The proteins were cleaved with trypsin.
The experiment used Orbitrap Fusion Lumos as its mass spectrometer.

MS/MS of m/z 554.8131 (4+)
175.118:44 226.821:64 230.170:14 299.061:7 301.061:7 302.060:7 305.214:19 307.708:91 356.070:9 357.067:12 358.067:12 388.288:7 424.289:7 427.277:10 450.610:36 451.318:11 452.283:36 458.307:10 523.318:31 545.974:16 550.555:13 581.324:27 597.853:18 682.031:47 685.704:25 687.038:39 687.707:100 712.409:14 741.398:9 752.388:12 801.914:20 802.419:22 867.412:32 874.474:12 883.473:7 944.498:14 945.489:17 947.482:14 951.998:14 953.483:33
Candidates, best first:
1. [TMTpro]-FEGNDTSK[TMTpro]DAVLRR [0.90]
Modifications: a TMTpro tag on the N-terminus and a TMTpro tag on K8 | Monoisotopic mass: 2215.2206 Da | Intensity explained: 42% | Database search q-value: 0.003 | Neutral mass: 2215.223 Da | Stretches of unproven order: G3-N4, T6-D9, A10-R13
Marked peaks:
175.118 44 y1+
226.821 64 ?
230.170 14 ?
299.061 7 ?
301.061 7 ?
302.060 7 ?
305.214 19 intact tag
307.708 91 y5++
356.070 9 ?
357.067 12 ?
358.067 12 ?
388.288 7 ?
424.289 7 a1+
427.277 10 y3-NH3+
450.610 36 y9+++
451.318 11 ?
452.283 36 b1+
458.307 10 ?
523.318 31 ?
545.974 16 y12+++
550.555 13 precursor-NH3++++
581.324 27 b2+
597.853 18 ?
682.031 47 ?
685.704 25 ?
687.038 39 ?
687.707 100 ?
712.409 14 y6-NH3+
741.398 9 ?
752.388 12 b4+
801.914 20 b9++
802.419 22 b9++ M+1
867.412 32 b5+
874.474 12 ?
883.473 7 ?
944.498 14 ?
945.489 17 ?
947.482 14 ?
951.998 14 ?
953.483 33 ?